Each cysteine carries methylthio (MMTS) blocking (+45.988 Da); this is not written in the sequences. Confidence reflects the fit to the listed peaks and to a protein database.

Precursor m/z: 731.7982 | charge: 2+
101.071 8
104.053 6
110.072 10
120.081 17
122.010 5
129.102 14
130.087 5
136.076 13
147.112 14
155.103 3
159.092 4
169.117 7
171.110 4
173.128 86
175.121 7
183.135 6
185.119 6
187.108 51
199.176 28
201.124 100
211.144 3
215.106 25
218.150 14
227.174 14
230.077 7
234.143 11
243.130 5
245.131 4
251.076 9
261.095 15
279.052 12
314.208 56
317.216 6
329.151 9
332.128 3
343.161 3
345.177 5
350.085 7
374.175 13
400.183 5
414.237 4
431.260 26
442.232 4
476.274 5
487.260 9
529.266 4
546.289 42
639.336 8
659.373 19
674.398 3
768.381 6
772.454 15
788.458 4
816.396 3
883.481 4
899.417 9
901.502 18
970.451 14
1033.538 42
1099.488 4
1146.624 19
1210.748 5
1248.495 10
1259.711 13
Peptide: DVCEAMEYLESK (0.99)
Chemical formula: C60H95N13O23S3 | Bond coverage: 9 of 11 | Observed mass: 1461.582 Da | Order taken from the database: D1-V2, L9-E10
Fragment matches: 147.112 (y1), 234.143 (y2), 476.274 (y4), 639.336 (y5), 768.381 (y6), 899.417 (y7), 970.451 (y8), 1099.488 (y9), 1248.495 (y10), 215.106 (b2), 129.102 (y1-H2O), 130.087 (y1-NH3), 345.177 (y3-H2O), 187.108 (a2), 332.128 (internal-EAM), 350.085 (internal-CEA), 104.053 (immonium M), 136.076 (immonium Y)

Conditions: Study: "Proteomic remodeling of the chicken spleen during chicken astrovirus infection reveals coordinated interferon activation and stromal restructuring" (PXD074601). The sample was obtained from Gallus gallus. Conditions of this sample: strain: specific-pathogen-free White Leghorn; material: spleen; time: 4 days post-infection. Peptides were produced with trypsin as the protease. What were the spectra measured on? Q Exactive.